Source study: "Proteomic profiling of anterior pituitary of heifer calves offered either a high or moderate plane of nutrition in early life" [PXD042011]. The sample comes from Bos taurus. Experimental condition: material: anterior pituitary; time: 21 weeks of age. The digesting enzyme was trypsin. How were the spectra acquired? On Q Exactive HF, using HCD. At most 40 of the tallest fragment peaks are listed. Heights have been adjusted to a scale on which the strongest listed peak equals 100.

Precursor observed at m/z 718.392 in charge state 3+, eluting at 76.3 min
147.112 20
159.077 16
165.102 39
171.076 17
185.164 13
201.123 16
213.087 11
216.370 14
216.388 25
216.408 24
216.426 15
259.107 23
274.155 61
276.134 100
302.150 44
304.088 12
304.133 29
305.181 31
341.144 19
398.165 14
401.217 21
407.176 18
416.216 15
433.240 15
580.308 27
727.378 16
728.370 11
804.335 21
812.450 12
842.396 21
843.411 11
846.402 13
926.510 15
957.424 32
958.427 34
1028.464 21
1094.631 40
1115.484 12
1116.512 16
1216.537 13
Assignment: (+57.02)-PFVELDTSLPAGRVPAGLEK
Assignment confidence: 35%
Not ruled out: another sequence or form (65%)
Observed mass: 2152.154 Da
Fragment assignments:
  147.112 y1
  274.155 a2
  302.150 b2
  401.217 b3
  812.450 y16²⁺
  926.510 y18²⁺
  1094.631 y11